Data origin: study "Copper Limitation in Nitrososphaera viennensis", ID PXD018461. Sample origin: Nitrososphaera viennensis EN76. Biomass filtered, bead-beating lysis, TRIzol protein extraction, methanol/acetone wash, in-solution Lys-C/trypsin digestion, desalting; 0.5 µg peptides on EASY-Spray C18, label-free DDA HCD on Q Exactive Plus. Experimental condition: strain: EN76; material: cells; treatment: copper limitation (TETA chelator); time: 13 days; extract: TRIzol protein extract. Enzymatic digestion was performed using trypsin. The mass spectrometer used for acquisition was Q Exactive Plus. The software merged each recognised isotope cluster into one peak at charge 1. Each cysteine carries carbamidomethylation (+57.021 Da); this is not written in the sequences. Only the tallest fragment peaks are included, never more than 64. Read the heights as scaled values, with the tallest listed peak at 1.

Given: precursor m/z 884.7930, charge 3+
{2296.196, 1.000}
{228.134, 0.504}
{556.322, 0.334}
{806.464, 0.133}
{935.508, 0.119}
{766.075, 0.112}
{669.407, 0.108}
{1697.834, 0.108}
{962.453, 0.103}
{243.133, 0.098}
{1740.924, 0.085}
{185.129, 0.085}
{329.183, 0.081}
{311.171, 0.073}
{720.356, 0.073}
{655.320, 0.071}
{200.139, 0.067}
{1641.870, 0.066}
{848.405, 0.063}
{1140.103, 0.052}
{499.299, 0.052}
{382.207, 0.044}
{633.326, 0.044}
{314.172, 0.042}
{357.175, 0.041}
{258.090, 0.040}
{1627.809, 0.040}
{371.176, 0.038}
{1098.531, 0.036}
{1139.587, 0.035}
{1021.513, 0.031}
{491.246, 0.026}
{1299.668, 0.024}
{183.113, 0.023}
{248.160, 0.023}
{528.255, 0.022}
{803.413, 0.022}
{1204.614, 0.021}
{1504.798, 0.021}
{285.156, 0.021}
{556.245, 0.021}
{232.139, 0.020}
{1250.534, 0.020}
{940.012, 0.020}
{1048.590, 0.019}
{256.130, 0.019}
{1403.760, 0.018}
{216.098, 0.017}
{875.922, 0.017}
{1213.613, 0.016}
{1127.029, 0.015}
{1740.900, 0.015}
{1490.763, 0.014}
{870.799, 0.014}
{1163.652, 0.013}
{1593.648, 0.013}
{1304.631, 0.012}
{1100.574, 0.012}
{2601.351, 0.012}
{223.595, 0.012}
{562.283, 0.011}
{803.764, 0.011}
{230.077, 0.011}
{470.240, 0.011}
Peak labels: y2 +GR at 232.139; y5 +PGL at 499.299; y6 +G at 556.322; y7 +I at 669.407; y8 +H at 806.464; y9 +E at 935.508; y10 +I at 1048.590; y13 +QLN at 1403.760; y14 +T at 1504.798; y15 +H at 1641.870; y16 +V at 1740.924; y21 at 2296.196; y21+++ at 766.075; b2 +[Carbamyl]-AL at 228.134; b3 +E at 357.175; b13 at 1490.763; y21-H2O++ at 1139.587; y21-NH3++ at 1140.103; y22-NH3++ at 1204.614; a2 at 200.139; a3 at 329.183; int LE at 243.133; int PGT at 256.130; int PGTYHV at 655.320
Peptide call: [Carbamyl]-ALEPGTYHVHTQLNIEHIGPGLGR (strong)
Mods: carbamylation on the N-terminus; Precursor mass error: +0.1 ppm; Intensity explained: 71%; Protein match: Ammonia monooxygenase subunit B (amoB, A0A060HVN7); Protein positions: 119-142; Precursor neutral mass: 2651.357 Da; Order taken from the database: A1-L2, P4-H8, Q12-L13, P20-L22, G23-R24